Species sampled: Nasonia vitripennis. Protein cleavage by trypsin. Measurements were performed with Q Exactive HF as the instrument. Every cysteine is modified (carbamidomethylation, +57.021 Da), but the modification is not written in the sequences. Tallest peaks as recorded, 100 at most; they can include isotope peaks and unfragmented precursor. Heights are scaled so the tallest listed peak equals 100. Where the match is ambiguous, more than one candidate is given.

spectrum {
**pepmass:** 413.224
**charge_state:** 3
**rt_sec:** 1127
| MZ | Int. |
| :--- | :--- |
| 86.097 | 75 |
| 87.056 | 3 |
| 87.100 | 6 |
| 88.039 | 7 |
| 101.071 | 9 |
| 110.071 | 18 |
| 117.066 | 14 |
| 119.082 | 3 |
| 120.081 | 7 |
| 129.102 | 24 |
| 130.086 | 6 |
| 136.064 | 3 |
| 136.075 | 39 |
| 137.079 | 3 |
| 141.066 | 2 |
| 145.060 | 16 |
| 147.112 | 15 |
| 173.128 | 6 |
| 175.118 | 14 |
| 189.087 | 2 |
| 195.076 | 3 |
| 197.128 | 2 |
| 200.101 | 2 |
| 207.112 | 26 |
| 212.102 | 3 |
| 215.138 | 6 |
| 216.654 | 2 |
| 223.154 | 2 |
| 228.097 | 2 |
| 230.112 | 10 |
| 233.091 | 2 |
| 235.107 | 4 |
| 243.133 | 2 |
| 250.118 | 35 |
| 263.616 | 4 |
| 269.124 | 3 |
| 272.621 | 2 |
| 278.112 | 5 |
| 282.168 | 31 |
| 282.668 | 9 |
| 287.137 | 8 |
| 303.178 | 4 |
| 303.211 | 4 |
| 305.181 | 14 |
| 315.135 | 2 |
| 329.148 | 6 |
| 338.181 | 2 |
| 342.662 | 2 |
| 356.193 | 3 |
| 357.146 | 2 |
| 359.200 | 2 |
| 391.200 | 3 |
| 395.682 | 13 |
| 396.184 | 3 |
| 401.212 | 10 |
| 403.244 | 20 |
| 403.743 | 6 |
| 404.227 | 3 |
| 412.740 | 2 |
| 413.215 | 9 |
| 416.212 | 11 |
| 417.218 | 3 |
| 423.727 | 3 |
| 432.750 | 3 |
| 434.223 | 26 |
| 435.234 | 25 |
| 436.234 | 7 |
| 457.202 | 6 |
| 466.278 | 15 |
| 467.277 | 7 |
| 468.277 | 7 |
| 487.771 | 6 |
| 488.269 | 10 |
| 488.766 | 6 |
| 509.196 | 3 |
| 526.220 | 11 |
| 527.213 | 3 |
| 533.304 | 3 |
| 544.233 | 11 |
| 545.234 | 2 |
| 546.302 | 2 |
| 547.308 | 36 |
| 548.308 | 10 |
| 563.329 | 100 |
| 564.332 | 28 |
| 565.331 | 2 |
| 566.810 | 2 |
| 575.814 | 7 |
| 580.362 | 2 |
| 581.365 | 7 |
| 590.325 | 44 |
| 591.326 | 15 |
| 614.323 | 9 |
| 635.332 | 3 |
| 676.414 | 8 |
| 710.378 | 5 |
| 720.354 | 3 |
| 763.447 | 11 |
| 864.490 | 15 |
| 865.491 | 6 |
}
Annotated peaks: 147.112 = y1, 303.211 = y2, 466.278 = y3, 563.329 = y4, 282.168 = y4++, 676.414 = y5, 763.447 = y6, 864.490 = y7, 432.750 = y7++, 547.308 = y9++, 575.814 = y10++, 145.060 = b2, 129.102 = y1-H2O, 130.086 = y1-NH3, 546.302 = y4-NH3, 487.771 = y8-H2O++, 488.269 = y8-NH3++, 566.810 = y10-H2O++, 228.097 = b3-H2O, 457.202 = b5-H2O, 544.233 = b6-H2O, 117.066 = a2, 189.087 = internal-TS, 212.102 = internal-TQ-H2O, 230.112 = internal-TQ, 269.124 = internal-GTQ-H2O, 287.137 = internal-GTQ, 86.097 = immonium L/I, 101.071 = immonium Q, 136.075 = immonium Y, 87.100 = immonium L/I isotope, 137.079 = immonium Y isotope, 282.668 = y4++ isotope, 467.277 = y3 isotope, 488.766 = y8-NH3++ isotope, 545.234 = b6-H2O isotope, 564.332 = y4 isotope, 565.331 = y4 2nd isotope, 865.491 = y7 isotope
Rank 1: SGTQTSLPYRK (confidence 99%)
Modifications: none; Calculated mass: 1236.6463 Da; Share of listed intensity explained: 55%; Cleavages seen: 9 of 10; From protein: Ribokinase (100115590, A0A7M7LIW0); Location: 291-301; Observed mass: 1236.650 Da; Residues whose order the peaks leave open: T3-Q4